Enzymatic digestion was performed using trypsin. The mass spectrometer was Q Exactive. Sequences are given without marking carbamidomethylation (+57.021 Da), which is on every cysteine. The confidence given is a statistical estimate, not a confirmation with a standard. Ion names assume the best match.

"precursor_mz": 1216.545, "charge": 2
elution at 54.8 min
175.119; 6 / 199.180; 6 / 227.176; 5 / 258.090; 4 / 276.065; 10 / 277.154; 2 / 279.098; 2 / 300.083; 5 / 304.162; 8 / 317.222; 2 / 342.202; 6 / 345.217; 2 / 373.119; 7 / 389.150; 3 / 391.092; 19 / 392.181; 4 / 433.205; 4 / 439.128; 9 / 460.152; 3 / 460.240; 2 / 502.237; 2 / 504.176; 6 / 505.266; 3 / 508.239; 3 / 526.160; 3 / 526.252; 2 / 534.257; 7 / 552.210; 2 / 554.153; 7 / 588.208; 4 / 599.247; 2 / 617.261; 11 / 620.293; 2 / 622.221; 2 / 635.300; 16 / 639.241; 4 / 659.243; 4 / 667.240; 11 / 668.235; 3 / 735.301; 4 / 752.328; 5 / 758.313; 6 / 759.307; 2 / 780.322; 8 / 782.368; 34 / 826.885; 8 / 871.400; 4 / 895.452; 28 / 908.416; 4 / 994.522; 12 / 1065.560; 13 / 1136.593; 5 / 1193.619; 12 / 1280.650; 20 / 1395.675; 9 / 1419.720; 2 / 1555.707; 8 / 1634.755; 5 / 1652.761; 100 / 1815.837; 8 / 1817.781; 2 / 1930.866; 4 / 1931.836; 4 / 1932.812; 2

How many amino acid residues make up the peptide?
The peptide has 21 residues.

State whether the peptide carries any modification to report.
No modification to report.

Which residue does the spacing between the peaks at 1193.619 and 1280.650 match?
The gap equals 87.031 and corresponds to serine (S), which has a residue mass of 87.032.

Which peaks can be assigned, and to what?
y1 = 175.119; y2 = 304.162; y3 = 433.205; y4 = 534.257; y5 = 635.300; y6 = 782.368; y7 = 895.452; y8 = 994.522; y9 = 1065.560; y10 = 1136.593; y11 = 1193.619; y12 = 1280.650; y13 = 1395.675; y14 = 1555.707; y15 = 1652.761; y15++ = 826.885; y16 = 1815.837; y16++ = 908.416; y17 = 1930.866; b2 = 227.176; b3 = 342.202; b4 = 502.237; b5 = 617.261; b6 = 780.322; y15-H2O = 1634.755; b5-H2O = 599.247; a2 = 199.180; a6 = 752.328; int PC = 258.090; int DC = 276.065; int DY = 279.098; int PCD = 373.119; int LDC = 389.150; int DCD = 391.092; int CDY = 439.128; int PCDS = 460.152; int LDCD = 504.176; int DCDY = 554.153; int PCDSGA = 588.208

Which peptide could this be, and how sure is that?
{"LLDCDYPCDSGAAVIFTTEER": 0.99}

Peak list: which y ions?
y1, y2, y3, y4, y5, y6, y7, y8, y9, y10, y11, y12, y13, y14, y15, y16 and y17.